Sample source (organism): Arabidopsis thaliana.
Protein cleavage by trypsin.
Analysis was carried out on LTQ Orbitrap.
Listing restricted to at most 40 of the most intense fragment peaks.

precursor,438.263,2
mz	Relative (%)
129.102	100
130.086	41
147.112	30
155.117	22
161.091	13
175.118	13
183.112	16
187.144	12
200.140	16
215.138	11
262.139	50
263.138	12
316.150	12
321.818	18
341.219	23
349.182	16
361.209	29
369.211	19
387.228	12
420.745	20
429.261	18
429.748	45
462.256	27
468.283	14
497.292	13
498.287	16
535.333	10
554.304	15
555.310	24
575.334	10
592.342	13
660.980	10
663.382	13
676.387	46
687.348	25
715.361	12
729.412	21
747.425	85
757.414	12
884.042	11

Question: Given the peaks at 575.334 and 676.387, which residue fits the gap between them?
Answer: A difference of 101.053 is observed; it matches threonine (T), residue mass 101.048.

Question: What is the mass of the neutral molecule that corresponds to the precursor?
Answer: 874.511 Da, which is the difference m/z − 1.00728 multiplied by 2.

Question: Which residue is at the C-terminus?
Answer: Lysine (K)

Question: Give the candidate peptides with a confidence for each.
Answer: KATLTVDK (secure, 99%)

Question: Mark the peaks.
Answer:
129.102 y1-H2O
747.425 y7
262.139 y2
676.387 y6
429.748 precursor-NH3^2+
130.086 y1-NH3
147.112 y1
361.209 y3
462.256 y4
729.412 b7
429.261 precursor-H2O^2+
200.140 b2
498.287 b5-NH3
183.112 b2-NH3
316.150 int(TVD)
187.144 int(TL-CO)
215.138 int(TL)
575.334 y5

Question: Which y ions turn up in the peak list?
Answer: y1, y2, y3, y4, y5, y6 and y7.

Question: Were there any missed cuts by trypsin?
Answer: No cut occurred after K1, so the count is 1.

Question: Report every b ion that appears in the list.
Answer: b2 and b7.

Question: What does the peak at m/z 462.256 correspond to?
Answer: m/z 462.256, ion y4, the last 4 residues (TVDK), charge 1+.